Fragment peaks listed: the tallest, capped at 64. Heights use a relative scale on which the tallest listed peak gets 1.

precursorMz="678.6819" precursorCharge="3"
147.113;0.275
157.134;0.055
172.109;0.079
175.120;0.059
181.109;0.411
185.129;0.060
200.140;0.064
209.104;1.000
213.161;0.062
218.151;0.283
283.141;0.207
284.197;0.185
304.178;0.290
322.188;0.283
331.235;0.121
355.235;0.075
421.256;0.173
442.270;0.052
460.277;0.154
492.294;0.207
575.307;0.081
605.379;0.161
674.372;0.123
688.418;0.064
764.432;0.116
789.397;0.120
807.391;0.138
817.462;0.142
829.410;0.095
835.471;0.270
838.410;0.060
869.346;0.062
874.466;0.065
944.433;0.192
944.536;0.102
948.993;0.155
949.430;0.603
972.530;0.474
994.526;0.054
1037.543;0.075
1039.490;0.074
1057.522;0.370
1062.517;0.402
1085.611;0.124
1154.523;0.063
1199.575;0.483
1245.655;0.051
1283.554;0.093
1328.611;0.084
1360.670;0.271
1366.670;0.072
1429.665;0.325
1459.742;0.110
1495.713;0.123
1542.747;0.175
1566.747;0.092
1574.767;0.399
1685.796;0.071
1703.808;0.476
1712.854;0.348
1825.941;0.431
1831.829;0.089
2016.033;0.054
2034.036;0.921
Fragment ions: 147.11 is y_1; 218.15 is y_2; 331.24 is y_3; 460.28 is y_4; 575.31 is y_5; 674.37 is y_6; 789.40 is y_7; 949.43 is y_8; 1062.52 is y_9; 1199.58 is y_10; 1328.61 is y_11; 1429.67 is y_12; 1542.75 is y_13; 807.39 is y_14(2+); 1712.85 is y_15; 1825.94 is y_16; 948.99 is y_17(2+); 209.10 is b_2; 322.19 is b_3; 421.26 is b_4; 492.29 is b_5; 605.38 is b_6; 835.47 is b_8; 972.53 is b_9; 1085.61 is b_10; 1360.67 is b_12; 1459.74 is b_13; 1574.77 is b_14; 1703.81 is b_15; 200.14 is y_2-H2O; 442.27 is y_4-H2O; 304.18 is b_3-H2O; 688.42 is b_7-H2O; 817.46 is b_8-H2O; 1685.80 is b_15-H2O; 181.11 is a_2; 944.54 is a_9; 2034.04 is parent; 157.13 is internal AI-CO; 185.13 is internal AI; 213.16 is internal IV; 284.20 is internal AIV; 355.24 is internal AIVA
Hits:
1) HAIVAITEHIC(cam)DVDELAK, 99%
Modifications: carbamidomethylation on C11
Molecular formula: C88H144N24O29S
Calculated monoisotopic mass: 2033.0252 Da
Taxon: Enterobacter cloacae
Precursor neutral mass: 2033.024 Da
Stretches of unproven order: none

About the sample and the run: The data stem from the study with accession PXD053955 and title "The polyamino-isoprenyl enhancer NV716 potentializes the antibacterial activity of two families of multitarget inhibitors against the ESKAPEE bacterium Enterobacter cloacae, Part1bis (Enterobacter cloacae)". This sample is of Enterobacter cloacae origin. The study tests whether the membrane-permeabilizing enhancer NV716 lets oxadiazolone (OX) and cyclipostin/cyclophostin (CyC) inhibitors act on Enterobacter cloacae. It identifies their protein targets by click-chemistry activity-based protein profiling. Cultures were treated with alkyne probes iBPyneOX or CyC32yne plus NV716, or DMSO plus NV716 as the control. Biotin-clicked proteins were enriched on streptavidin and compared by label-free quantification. Conditions of this sample: strain: ATCC 23355; material: cell lysate; extract: streptavidin enrichment of click-labelled proteins. Proteins were proteolysed with trypsin. Which instrument? Q Exactive Plus. The software merged each recognised isotope cluster into one peak at charge 1.